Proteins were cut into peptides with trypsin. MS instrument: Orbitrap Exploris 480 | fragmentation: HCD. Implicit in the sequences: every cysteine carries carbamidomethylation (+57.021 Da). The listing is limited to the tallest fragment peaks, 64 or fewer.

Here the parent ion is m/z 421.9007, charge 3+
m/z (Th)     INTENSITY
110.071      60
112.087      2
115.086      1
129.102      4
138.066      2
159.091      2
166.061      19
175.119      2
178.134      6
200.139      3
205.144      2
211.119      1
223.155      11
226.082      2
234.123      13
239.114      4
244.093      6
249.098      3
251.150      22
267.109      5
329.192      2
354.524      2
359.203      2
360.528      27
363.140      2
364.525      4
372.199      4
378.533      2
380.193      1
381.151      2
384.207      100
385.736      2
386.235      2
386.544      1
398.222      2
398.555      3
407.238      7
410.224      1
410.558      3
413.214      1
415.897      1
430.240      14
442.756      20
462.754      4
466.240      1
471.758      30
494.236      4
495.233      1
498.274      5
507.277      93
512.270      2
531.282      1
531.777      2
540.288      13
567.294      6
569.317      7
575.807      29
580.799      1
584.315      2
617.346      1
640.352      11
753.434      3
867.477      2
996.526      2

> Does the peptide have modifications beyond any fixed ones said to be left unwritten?
No, none.

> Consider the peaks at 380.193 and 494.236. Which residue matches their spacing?
The distance between the peaks is 114.043, which fits the residue mass of asparagine (N), 114.043.

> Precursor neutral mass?
It is 1262.680 Da, since (m/z − 1.00728) × 3 gives that value.

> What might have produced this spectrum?
LHENIARPSRA
Match probability: 0.99

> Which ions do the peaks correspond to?
ion	m/z
immonium H	110.07
immonium R-17	112.09
a2	223.16
int EN-18	226.08
int HE-28	239.11
int EN	244.09
int HE-18	249.10
b2	251.15
int HE	267.11
y6^2	329.19
int HEN-18	363.14
b3	380.19
int HEN	381.15
y10^3	384.21
y7^2	385.74
y4-17	413.21
precursor-18^3	415.90
y4	430.24
y8^2	442.76
a4	466.24
b4	494.24
y9-18^2	498.27
y9^2	507.28
y10-17^2	567.29
y5-17	569.32
y10^2	575.81
y6-17	640.35
y7-17	753.43
y8-17	867.48
y9-17	996.53